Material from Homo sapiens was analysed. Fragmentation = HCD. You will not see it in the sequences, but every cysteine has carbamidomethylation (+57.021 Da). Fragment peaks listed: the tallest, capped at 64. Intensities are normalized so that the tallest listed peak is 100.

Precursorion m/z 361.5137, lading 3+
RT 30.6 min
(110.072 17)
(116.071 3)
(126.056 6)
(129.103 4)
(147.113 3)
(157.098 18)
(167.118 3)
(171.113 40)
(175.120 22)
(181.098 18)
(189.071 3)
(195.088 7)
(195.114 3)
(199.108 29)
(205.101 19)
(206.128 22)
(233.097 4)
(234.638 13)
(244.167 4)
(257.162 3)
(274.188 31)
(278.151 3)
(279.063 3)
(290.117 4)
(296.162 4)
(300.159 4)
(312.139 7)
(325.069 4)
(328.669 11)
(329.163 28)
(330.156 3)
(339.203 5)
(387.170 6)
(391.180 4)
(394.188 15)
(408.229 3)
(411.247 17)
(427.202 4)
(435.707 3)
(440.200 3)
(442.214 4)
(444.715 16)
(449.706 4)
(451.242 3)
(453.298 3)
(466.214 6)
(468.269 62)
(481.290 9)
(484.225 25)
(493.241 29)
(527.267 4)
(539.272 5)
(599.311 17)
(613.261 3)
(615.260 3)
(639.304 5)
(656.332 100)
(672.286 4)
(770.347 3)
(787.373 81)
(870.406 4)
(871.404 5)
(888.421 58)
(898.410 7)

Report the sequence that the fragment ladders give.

Precursor neutral mass is 1081.519 Da (m/z 361.5137, charge state 3+).

From a start of water plus a proton (19.018), the y ions read from the C-terminal end:
y1 175.120: +156.102 = R
y2 274.188: +99.068 = V
y3 411.247: +137.059 = H
y4 468.269: +57.022 = G
y5 599.311: +131.042 = M
y6 656.332: +57.021 = G
y7 787.373: +131.041 = M
y8 888.421: +101.048 = T
Interval from the last y ion to the full peptide (MH+): 194.11 = maybe P + P

b ladder as read from the N-terminus, with a proton (1.007) as the base:
b2 195.114: +194.107 = maybe P + P
b3 296.162: +101.048 = T
b4 427.202: +131.040 = M
b5 484.225: +57.023 = G
b6 615.260: +131.035 = M
b7 672.286: +57.026 = G
What is left from the last b ion to MH+ less water: 392.23 = an open gap

Combined: <194.107>TMGMGHVR. These steps give only the mass of each gap.

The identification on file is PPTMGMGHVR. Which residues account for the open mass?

PP accounts for the 194.107 gap (calc. 194.106).
Calculated mass 1081.516 Da; observed 1081.519 Da.

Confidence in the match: confident
Fragment assignments: 110.07 imm. H, 167.12 a2, 171.11 internal PT-CO, 175.12 y1, 181.10 internal PT-H2O, 189.07 internal MG, 195.09 internal GH, 195.11 b2, 199.11 internal PT, 205.10 internal TM-CO, 206.13 y3++, 233.10 internal TM, 234.64 y4++, 257.16 y2-NH3, 274.19 y2, 278.15 b3-H2O, 290.12 internal TMG, 296.16 b3, 300.16 y5++, 328.67 y6++, 329.16 y9+++, 387.17 internal PTMG, 394.19 y7++, 411.25 y3, 427.20 b4, 435.71 y8-H2O++, 444.72 y8++, 451.24 y4-NH3, 466.21 b5-H2O, 468.27 y4, 484.23 b5, 493.24 y9++, 599.31 y5, 615.26 b6, 639.30 y6-NH3, 656.33 y6, 672.29 b7, 770.35 y7-NH3, 787.37 y7, 870.41 y8-H2O, 888.42 y8